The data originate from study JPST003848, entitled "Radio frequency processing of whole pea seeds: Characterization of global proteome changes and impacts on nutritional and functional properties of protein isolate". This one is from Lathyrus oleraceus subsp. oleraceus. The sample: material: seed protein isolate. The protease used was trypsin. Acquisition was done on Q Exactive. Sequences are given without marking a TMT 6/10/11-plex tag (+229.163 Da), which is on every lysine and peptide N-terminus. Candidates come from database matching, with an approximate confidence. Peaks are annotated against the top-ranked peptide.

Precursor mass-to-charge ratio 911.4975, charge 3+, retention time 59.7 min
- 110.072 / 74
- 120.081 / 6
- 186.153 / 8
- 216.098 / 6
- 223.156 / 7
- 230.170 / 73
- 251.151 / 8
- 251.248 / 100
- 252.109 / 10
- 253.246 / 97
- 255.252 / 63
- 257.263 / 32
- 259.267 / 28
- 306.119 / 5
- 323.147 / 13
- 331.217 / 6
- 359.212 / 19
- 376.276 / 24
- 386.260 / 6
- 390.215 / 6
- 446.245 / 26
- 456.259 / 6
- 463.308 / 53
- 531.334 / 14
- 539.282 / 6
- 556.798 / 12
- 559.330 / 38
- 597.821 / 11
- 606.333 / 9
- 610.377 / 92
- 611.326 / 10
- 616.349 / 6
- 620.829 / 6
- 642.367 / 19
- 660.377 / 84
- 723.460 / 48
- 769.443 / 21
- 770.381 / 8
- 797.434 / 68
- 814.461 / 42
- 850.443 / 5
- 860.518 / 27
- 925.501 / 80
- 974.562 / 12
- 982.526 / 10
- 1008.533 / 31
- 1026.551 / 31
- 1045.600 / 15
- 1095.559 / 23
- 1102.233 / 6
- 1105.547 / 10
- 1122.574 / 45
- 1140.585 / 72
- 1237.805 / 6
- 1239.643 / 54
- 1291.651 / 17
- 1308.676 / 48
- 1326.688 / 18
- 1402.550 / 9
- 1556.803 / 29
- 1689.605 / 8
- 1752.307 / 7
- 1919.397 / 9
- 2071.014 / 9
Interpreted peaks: 376.276 (y1), 463.308 (y2), 610.377 (y3), 723.460 (y4), 860.518 (y5), 974.562 (y6), 1045.600 (y7), 359.212 (b1), 446.245 (b2), 559.330 (b3), 660.377 (b4), 797.434 (b5), 925.501 (b6), 1026.551 (b7), 1140.585 (b8), 1239.643 (b9), 1326.688 (b10), 223.156 (y2-H2O(2+)), 642.367 (b4-H2O), 390.215 (b5-H2O(2+)), 1008.533 (b7-H2O), 1122.574 (b8-H2O), 611.326 (b9-H2O(2+)), 1308.676 (b10-H2O), 1556.803 (b12-H2O), 331.217 (a1), 531.334 (a3), 769.443 (a5), 216.098 (TN internal), 251.151 (HL internal), 252.109 (NH internal), 323.147 (ANH internal), 110.072 (imm H), 120.081 (imm F), 230.170 (intact tag)
Hits:
* ESITHQTNVSFTIANHLFSK - 99%
PTMs: only the fixed ones
Molecular formula: C117[13C]8H196N30[15N]2O36
Theoretical neutral mass: 2731.4699 Da
Precursor error: +0.3 ppm
Matched intensity: 68%
Bonds covered: 17 of 19
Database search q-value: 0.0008
Protein match: Serpin domain-containing protein (KIW84_051541, A0A9D4WMC9)
Position in protein: 5-24
Protein's organism: Pisum sativum
Stretches of unproven order: F11-I13